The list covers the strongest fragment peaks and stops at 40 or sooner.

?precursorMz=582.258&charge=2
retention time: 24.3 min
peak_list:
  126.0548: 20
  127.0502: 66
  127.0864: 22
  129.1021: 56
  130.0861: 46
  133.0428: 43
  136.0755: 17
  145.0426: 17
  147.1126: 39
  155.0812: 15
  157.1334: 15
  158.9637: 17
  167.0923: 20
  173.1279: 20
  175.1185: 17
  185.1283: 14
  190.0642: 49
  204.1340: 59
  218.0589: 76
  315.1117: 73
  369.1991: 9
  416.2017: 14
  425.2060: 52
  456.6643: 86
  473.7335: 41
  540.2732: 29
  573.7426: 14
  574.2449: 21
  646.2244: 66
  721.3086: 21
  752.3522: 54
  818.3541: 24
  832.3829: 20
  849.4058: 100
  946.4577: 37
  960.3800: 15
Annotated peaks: 147.1126 (y1 +K), 204.1340 (y2 +G), 752.3522 (y7), 849.4058 (y8 +P), 425.2060 (y8^2+), 946.4577 (y9 +P), 473.7335 (y9^2+), 218.0589 (b2 +C[Carbamidomethyl]G), 315.1117 (b3 +P), 646.2244 (b6 +PPD[Cation:Na]), 960.3800 (b9 +ISN), 129.1021 (y1-H2O), 130.0861 (y1-NH3), 832.3829 (y8-NH3), 416.2017 (y8-H2O^2+), 133.0428 (a1), 190.0642 (a2), 573.7426 (precursor-NH3^2+), 127.0864 (GP-CO internal), 155.0812 (GP internal)
Assignment: C[Carbamidomethyl]GPPPDISNGK with a sodium ion in place of a proton (+21.982 Da); the site is not settled
Probability: 0.90

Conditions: Species sampled: Mus musculus. Sample details: strain: CD1; material: plasma; extract: heparin-bound fraction; health: normal pancreas. The peptides result from digestion with trypsin. Instrument of acquisition: Q Exactive.